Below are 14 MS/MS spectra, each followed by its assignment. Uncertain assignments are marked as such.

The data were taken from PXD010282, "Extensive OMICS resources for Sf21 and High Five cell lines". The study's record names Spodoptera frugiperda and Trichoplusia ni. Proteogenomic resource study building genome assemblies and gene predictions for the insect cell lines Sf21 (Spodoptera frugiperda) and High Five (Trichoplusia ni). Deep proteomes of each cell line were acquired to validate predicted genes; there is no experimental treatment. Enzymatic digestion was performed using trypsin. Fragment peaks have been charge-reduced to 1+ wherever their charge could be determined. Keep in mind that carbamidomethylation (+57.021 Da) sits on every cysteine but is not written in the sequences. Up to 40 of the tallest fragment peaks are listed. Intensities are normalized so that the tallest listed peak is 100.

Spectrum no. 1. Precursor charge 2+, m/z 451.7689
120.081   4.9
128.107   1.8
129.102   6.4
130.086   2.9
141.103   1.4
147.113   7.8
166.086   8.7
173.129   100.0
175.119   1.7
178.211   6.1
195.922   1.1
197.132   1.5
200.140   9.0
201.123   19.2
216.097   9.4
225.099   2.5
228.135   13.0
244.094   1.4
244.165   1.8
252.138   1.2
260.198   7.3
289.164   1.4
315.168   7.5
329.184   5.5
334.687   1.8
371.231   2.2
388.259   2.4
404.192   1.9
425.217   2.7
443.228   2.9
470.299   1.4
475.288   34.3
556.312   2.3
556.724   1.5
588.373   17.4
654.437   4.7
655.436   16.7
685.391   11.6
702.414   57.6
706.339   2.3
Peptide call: SLNISQIK (high)
Annotation: 129.102 y1-18, 130.086 y1-17, 147.113 y1, 173.129 a2, 200.140 internal-LN-28, 201.123 b2, 216.097 internal-SQ, 228.135 internal-LN, 260.198 y2, 315.168 b3, 329.184 internal-ISQ, 371.231 y3-17, 388.259 y3, 443.228 internal-NISQ, 475.288 y4, 588.373 y5, 685.391 y6-17, 702.414 y6

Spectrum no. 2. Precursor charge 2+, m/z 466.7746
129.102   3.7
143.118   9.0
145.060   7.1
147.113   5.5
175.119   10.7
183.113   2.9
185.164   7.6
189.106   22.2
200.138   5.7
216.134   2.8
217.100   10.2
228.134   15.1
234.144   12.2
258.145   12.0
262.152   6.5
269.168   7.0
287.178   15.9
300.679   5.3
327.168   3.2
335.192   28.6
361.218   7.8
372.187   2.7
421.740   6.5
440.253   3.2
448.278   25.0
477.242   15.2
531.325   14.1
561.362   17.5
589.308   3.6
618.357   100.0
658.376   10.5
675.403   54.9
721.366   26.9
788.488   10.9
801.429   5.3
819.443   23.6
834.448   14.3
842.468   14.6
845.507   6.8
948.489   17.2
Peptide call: SGLNILTSK (very high)
Annotation: 129.102 y1-18, 145.060 b2, 147.113 y1, 216.134 y2-18, 234.144 y2, 258.145 b3, 335.192 y3, 372.187 b4, 448.278 y4, 561.362 y5, 658.376 y6-17, 675.403 y6, 788.488 y7, 845.507 y8

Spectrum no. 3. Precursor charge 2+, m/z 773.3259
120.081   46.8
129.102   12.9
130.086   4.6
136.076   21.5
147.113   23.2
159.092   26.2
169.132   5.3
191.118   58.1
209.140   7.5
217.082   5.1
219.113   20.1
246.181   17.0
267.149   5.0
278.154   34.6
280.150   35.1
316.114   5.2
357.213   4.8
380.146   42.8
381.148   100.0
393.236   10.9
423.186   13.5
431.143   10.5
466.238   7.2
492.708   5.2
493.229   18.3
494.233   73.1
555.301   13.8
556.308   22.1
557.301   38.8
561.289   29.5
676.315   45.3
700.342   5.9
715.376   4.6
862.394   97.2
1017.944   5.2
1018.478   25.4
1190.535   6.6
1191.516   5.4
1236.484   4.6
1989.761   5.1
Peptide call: no reliable match

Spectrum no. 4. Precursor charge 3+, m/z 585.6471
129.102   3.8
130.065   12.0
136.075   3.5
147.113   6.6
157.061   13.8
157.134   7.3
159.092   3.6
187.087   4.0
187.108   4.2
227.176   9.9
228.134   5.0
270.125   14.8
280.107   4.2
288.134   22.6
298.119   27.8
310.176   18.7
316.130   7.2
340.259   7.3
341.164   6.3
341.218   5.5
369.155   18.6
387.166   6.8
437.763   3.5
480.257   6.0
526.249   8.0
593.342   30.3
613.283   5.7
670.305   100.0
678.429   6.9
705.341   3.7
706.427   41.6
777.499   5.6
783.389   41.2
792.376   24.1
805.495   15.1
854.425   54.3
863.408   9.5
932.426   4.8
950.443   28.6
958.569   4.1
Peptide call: unassigned

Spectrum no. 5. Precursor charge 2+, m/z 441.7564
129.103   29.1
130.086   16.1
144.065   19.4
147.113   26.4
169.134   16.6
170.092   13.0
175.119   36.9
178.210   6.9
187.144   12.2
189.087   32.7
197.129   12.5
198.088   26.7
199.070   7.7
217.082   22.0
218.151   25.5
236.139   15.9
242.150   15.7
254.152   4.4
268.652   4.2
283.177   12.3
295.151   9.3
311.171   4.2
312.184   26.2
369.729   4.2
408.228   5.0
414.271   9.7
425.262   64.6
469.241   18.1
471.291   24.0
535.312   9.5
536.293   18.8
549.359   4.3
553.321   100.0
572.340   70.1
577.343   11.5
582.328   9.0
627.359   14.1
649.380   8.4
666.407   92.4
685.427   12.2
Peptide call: not identified

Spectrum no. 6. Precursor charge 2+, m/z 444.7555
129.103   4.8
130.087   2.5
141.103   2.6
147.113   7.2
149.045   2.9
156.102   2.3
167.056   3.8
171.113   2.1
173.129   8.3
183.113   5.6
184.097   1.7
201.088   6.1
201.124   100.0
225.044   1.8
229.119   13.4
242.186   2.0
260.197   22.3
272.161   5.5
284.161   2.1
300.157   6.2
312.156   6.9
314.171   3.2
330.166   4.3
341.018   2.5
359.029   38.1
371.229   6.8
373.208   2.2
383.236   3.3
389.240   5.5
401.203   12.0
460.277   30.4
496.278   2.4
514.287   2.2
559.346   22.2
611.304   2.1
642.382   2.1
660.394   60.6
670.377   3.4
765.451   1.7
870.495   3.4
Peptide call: DLTVAEIK (low) or DLTVAELK (low)
Leucine and isoleucine cannot be told apart here.
Annotation (first sequence): 129.103 y1-18, 130.087 y1-17, 147.113 y1, 171.113 internal-VA, 201.088 internal-AE, 201.124 a2, 229.119 b2, 242.186 y2-18, 260.197 y2, 272.161 internal-TVA, 300.157 internal-VAE, 312.156 b3-18, 314.171 internal-AEI, 330.166 b3, 371.229 y3-18, 389.240 y3, 401.203 internal-TVAE, 460.277 y4, 559.346 y5, 611.304 b6-18, 642.382 y6-18, 660.394 y6

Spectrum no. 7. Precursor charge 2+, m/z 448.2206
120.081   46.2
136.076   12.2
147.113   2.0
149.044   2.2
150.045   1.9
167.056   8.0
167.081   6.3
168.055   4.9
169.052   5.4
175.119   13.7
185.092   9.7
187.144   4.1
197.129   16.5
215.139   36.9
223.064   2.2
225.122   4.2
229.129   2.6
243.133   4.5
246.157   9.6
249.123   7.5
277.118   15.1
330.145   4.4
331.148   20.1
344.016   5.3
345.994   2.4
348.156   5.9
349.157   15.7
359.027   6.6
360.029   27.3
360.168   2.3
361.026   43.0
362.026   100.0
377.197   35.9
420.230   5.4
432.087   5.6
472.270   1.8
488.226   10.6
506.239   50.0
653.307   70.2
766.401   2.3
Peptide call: ELFEMAR (high)
Annotation: 120.081 imm(F), 175.119 y1, 215.139 a2, 225.122 b2-18, 229.129 y2-17, 243.133 b2, 246.157 y2, 249.123 internal-FE-28, 277.118 internal-FE, 360.168 y3-17, 377.197 y3, 488.226 y4-18, 506.239 y4, 653.307 y5

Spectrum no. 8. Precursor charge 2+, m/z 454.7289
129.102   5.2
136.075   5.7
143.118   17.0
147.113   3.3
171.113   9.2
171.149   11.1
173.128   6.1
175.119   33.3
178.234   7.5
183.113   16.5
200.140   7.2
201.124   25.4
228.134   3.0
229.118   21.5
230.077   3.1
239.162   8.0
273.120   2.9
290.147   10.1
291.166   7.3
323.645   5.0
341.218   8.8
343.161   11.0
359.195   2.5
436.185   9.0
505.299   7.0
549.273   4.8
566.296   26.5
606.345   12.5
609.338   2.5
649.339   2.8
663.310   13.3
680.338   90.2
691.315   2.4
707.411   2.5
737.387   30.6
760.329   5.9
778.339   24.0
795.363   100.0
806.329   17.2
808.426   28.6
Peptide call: LDNLYDR (high)
Annotation: 136.075 imm(Y), 175.119 y1, 200.140 internal-NL-28, 201.124 a2, 228.134 internal-NL, 229.118 b2, 230.077 internal-DN, 273.120 y2-17, 290.147 y2, 343.161 b3, 436.185 y3-17, 549.273 y4-17, 566.296 y4, 663.310 y5-17, 680.338 y5, 778.339 y6-17, 795.363 y6

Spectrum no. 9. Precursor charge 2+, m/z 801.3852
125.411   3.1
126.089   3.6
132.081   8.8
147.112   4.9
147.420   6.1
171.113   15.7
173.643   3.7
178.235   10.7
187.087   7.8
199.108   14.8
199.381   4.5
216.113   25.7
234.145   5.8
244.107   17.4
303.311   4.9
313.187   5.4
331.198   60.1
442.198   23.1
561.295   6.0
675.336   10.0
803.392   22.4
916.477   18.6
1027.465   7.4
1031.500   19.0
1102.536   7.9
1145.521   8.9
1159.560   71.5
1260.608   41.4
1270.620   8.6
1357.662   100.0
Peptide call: GWPTGADIQNTEPSK isolated at M+1 (high)
Annotation: 147.112 y1, 171.113 internal-PT-28, 199.108 internal-PT, 216.113 a2, 234.145 y2, 244.107 b2, 313.187 y3-18, 331.198 y3, 561.295 y5, 675.336 y6, 803.392 y7, 916.477 y8, 1031.500 y9, 1102.536 y10, 1159.560 y11, 1260.608 y12, 1357.662 y13

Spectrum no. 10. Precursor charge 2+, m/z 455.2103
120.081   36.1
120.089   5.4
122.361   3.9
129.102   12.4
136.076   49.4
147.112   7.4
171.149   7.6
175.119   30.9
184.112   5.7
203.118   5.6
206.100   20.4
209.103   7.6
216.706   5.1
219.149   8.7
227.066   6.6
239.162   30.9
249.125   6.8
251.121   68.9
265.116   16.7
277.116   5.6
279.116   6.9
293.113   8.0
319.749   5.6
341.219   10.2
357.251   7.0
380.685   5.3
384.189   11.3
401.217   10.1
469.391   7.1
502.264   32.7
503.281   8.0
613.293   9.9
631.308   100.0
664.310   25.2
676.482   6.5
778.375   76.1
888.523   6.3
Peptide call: MFETPER (high)
Annotation: 120.081 imm(F), 175.119 y1, 251.121 a2, 279.116 b2, 380.685 y6-18^2, 384.189 y3-17, 401.217 y3, 502.264 y4, 613.293 y5-18, 631.308 y5, 778.375 y6

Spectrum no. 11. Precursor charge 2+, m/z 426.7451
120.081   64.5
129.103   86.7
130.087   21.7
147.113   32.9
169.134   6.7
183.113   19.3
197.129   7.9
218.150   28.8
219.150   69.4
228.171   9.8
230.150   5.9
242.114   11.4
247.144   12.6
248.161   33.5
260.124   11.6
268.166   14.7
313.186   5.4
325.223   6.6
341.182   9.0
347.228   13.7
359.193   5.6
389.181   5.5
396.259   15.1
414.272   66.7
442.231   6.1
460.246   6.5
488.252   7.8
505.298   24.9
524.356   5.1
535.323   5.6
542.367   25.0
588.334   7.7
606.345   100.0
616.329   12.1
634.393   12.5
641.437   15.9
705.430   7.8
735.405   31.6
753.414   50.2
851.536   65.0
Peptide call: VFTGTVTK (high)
Annotation: 120.081 imm(F), 129.103 y1-18, 130.087 y1-17, 147.113 y1, 219.150 a2, 230.150 y2-18, 242.114 internal-TGT-18, 247.144 b2, 248.161 y2, 260.124 internal-TGT, 347.228 y3, 359.193 internal-TGTV, 488.252 b5-18, 505.298 y5, 588.334 y6-18, 606.345 y6, 735.405 y7-18, 753.414 y7

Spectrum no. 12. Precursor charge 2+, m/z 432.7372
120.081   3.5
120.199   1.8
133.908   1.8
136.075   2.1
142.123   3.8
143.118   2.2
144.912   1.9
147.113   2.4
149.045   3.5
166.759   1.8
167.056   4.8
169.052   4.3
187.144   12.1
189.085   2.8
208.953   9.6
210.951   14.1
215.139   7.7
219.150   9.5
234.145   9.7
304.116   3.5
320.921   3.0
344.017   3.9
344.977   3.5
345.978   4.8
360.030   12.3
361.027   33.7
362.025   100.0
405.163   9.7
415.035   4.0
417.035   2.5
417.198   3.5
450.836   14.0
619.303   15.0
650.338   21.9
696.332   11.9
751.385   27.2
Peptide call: unidentified

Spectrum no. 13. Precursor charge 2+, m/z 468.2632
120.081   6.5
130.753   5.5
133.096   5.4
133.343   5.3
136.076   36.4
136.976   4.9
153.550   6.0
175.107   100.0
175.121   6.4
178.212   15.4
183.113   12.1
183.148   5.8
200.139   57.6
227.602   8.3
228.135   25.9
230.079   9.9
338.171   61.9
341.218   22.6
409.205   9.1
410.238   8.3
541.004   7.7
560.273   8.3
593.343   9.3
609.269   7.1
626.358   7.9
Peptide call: none found

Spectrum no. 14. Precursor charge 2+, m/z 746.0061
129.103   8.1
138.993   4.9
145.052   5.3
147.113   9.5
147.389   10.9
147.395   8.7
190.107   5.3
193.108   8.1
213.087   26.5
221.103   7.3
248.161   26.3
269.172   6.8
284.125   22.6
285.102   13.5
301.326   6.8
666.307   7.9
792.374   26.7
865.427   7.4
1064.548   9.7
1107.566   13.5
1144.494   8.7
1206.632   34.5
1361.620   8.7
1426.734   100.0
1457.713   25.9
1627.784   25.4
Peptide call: no reliable match